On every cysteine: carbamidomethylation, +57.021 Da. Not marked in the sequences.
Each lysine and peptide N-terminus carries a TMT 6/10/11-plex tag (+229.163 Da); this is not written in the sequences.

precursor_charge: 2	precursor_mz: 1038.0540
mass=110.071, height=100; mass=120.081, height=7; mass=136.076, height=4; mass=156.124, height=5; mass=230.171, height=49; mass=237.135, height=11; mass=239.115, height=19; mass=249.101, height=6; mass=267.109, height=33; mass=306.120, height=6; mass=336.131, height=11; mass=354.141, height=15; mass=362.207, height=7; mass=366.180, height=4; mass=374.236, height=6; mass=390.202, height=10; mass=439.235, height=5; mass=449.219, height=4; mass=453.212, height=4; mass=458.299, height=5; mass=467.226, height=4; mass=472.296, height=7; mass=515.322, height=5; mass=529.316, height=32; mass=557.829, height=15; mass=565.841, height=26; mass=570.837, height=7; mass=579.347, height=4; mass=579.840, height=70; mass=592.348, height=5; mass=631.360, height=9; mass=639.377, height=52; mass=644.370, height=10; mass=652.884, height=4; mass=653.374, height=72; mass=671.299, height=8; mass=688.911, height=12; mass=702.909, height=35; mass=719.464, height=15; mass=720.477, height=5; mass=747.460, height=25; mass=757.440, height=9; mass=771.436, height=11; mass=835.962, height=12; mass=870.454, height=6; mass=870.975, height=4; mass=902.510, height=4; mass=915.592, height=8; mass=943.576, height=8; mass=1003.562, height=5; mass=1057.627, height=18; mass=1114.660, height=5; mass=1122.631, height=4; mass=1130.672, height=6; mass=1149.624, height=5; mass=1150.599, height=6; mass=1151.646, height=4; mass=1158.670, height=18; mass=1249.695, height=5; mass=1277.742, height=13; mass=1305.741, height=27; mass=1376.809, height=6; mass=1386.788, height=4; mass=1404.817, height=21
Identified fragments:
mz,ion
671.299,y6
390.202,b1 +C
747.460,b2 +K
943.576,b4 +PV
1057.627,b5 +N
1158.670,b6 +T
1305.741,b7 +F
653.374,b7++
1404.817,b8 +V
702.909,b8++
771.436,b9++ +H
835.962,b10++ +E
644.370,b7-H2O++
1386.788,b8-H2O
870.975,b11-NH3++
362.207,a1
719.464,a2
915.592,a4
1130.672,a6
1277.742,a7
1376.809,a8
237.135,int. VH
239.115,int. HE-CO
249.101,int. HE-H2O
267.109,int. HE
336.131,int. HES-H2O
354.141,int. HES
366.180,int. VHE
453.212,int. VHES
467.226,int. HESL
110.071,Imm-H
120.081,Imm-F
230.171,intact tag
Hits:
  CKPVNTFVHESLAD [high]
Theoretical neutral mass: 2074.0923 Da
Error: +0.5 ppm
Matched intensity: 64%
Backbone bonds with an ion: 9 of 13
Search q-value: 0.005
Protein: Ribonuclease pancreatic (RNASE1, P61823)
Position in protein: 66-79
Species: Bos taurus
Specificity: one end was not made by the enzyme
Residues the ladder does not order: P3-V4, S11-D14

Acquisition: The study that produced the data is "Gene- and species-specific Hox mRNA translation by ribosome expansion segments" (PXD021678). Origin (species): Mus musculus. Recorded for this sample: strain: C3H/10T1/2; material: cell lysate; extract: 4xS1m aptamer RNA pulldown, RNase A eluate. Protein cleavage by trypsin. MS instrument: LTQ Orbitrap Elite | fragmentation: HCD.